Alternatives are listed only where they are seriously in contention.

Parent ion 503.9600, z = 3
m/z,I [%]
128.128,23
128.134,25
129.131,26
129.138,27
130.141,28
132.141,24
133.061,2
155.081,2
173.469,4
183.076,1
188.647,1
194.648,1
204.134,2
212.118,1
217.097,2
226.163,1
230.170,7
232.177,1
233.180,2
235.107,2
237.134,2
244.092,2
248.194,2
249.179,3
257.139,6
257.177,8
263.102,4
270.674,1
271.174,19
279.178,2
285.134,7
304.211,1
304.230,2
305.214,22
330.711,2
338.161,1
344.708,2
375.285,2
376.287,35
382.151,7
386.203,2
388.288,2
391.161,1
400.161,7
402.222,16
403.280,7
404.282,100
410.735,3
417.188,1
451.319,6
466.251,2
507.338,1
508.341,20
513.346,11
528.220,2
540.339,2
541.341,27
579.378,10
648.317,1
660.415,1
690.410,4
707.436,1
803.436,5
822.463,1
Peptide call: [iTRAQ8plex]-VHFDQAGK[iTRAQ8plex] (99%)
Elemental formula: C54[13C]14H108N18[15N]2O18
Calculated mass: 1508.8561 Da
Precursor mass error: +1.4 ppm
Matched intensity: 58%
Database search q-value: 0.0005
Order not shown by the fragments: none
Labelled peaks: y1 (451.319); y1 2+ (226.163); y2 (508.341); y3 (579.378); y4 (707.436); y5 (822.463); b1 (404.282); b2 (541.341); b2 2+ (271.174); b3 2+ (344.708); b4 (803.436); b4 2+ (402.222); b5 2+ (466.251); y4-NH3 (690.410); a1 (376.287); a2 (513.346); a3 (660.415); internal FD-CO (235.107); internal DQ (244.092); internal HF-CO (257.139); internal FD (263.102); internal HF (285.134); internal FDQ (391.161); internal HFD (400.161); internal HFDQ (528.220); tag ion (305.214)

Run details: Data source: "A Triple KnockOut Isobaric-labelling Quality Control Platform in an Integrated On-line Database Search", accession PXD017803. Sample species: Saccharomyces cerevisiae. The study presents a quality control platform for isobaric-tag (TMTpro) quantification built on a Triple Knock-Out yeast digest standard, in which knockout channels reveal ratio compression from ion interference. Labelled standard digests are acquired with different acquisition methods to compare interference and instrument performance. Yeast digests labelled with TMTpro following the SL-TMT protocol; analysed on Orbitrap Fusion/Fusion Lumos by real-time search SPS-MS3 or high-resolution MS2. The peptides come from proteins digested with trypsin. Which fragmentation method? HCD.